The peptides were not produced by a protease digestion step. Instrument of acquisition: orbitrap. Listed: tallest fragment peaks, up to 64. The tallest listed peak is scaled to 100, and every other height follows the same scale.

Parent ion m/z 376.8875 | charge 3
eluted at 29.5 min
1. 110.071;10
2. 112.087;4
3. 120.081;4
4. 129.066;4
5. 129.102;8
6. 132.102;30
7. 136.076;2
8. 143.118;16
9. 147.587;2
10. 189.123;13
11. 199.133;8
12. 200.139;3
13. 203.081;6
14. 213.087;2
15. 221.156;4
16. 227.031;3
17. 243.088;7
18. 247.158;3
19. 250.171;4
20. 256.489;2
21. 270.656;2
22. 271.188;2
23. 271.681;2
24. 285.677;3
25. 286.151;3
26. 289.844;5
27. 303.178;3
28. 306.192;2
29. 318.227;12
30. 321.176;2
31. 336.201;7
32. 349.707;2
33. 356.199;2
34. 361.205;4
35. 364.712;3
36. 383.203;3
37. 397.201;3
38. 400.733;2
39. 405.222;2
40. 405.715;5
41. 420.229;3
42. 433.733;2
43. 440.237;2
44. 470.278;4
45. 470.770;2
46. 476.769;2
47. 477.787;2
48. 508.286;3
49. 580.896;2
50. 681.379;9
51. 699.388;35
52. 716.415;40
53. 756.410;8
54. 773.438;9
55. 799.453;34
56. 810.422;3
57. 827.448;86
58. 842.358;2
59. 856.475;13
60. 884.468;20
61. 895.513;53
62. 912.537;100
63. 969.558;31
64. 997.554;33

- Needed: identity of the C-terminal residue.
  Leucine or isoleucine [L/I].

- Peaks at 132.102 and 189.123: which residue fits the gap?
  The residue mass of glycine (G) is 57.021, which matches the gap of 57.021.

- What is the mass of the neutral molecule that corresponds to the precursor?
  It comes to 1127.641 Da, via (m/z − 1.00728) × 3.

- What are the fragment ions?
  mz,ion
132.102,y1
189.123,y2
221.156,b3++
285.677,b4++
699.388,b5
827.448,b6
470.770,b7++
997.554,b8
681.379,b5-H2O
810.422,b6-NH3
405.222,b6-H2O++
405.715,b6-NH3++
799.453,a6
969.558,a8
112.087,immonium R-NH3

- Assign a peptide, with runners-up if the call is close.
  RRKEEQIGL (prob. 0.99)

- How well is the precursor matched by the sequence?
  Calc. m/z 376.8876, error -0.4 ppm.

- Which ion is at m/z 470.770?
  The ion b7++ accounts for m/z 470.770: the first 7 residues (RRKEEQI), charge 2+.

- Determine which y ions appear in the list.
  y1 and y2.